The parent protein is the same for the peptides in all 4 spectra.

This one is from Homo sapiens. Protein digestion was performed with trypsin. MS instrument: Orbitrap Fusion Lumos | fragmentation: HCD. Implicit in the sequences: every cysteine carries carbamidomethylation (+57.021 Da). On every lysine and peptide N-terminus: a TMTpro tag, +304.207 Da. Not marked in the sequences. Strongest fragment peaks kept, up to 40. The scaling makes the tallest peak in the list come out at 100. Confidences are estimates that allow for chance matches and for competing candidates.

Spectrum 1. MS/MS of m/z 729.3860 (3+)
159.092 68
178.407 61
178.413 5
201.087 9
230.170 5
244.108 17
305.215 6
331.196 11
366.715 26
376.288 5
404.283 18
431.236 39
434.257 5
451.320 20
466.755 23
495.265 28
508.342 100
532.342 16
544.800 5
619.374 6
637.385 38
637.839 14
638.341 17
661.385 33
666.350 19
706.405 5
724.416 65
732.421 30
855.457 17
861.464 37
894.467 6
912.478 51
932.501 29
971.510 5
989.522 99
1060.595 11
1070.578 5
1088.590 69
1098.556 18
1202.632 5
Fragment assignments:
451.320 y1
508.342 y2
637.385 y3
724.416 y4
855.457 y5
912.478 y6
1098.556 y7
404.283 b1
532.342 b2
661.385 b3
732.421 b4
861.464 b5
932.501 b6
989.522 b7
1088.590 b8
619.374 y3-H2O
706.405 y4-H2O
894.467 y6-H2O
971.510 b7-H2O
1070.578 b8-H2O
376.288 a1
1060.595 a8
201.087 int. EA
244.108 int. WG
159.092 Imm-W
305.215 tag ion
Suggested sequence: VQEAEAGVWGMSEGK (prob. 0.99)

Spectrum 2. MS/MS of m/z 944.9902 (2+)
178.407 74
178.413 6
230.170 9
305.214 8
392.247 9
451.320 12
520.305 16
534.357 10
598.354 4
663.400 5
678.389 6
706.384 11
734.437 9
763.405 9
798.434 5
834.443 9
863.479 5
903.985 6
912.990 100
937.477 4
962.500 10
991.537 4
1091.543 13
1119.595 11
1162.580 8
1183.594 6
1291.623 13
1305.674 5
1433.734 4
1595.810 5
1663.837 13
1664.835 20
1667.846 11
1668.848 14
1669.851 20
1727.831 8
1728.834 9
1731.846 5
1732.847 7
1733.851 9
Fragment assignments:
451.320 y1
598.354 y2
798.434 y4
1183.594 y8
392.247 b1
520.305 b3
706.384 b4
763.405 b5
834.443 b6
962.500 b7
1091.543 b8
1162.580 b9
1291.623 b10
534.357 y2-CH4SO
663.400 y3-CH4SO
734.437 y4-CH4SO
863.479 y5-CH4SO
991.537 y6-CH4SO
1119.595 y8-CH4SO
1305.674 y9-CH4SO
1433.734 y11-CH4SO
678.389 a4
912.990 precursor-CH4SO++
305.214 tag ion
Suggested sequence: SGAWGAQEAEM[Oxidation]K (prob. 0.99)

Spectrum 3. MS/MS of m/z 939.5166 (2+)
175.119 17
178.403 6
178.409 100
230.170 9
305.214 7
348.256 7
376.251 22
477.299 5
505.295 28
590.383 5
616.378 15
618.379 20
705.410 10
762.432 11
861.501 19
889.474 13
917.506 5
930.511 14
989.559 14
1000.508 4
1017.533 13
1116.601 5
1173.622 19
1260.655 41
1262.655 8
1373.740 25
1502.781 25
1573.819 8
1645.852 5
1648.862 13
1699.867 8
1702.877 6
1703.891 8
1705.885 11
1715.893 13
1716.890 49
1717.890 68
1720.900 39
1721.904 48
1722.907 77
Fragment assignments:
175.119 y1
616.378 y5
889.474 y8
1017.533 y9
1116.601 y10
1173.622 y11
1260.655 y12
1373.740 y13
1502.781 y14
376.251 b1
505.295 b2
618.379 b3
705.410 b4
762.432 b5
861.501 b6
989.559 b7
1262.655 b10
1000.508 y9-NH3
348.256 a1
477.299 a2
590.383 a3
930.511 precursor-H2O++
305.214 tag ion
Suggested sequence: AEISGVQGSETQVLR (prob. 0.99)

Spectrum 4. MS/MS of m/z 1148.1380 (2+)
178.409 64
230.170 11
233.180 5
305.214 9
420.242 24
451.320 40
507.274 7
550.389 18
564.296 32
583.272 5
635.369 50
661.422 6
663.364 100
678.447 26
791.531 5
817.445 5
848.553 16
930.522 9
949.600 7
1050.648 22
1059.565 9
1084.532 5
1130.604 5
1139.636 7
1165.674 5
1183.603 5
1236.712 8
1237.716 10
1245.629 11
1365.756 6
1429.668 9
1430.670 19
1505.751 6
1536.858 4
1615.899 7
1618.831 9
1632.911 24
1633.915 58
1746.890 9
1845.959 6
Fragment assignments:
451.320 y1
550.389 y2
678.447 y3
791.531 y4
848.553 y5
949.600 y6
1050.648 y7
1165.674 y8
1236.712 y9
1365.756 y10
1632.911 y13
420.242 b1
507.274 b2
564.296 b3
663.364 b4
817.445 b6
930.522 b7
1059.565 b8
1130.604 b9
1245.629 b10
661.422 y3-NH3
1615.899 y13-NH3
635.369 a4
1139.636 precursor-NH3++
583.272 int. PGLEAD
305.214 tag ion
1237.716 y9 iso1
Suggested sequence: DSGVPGLEADTTGIQVK (prob. 0.99)

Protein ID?
EH domain-binding protein 1-like protein 1 (EHBP1L1, Q8N3D4).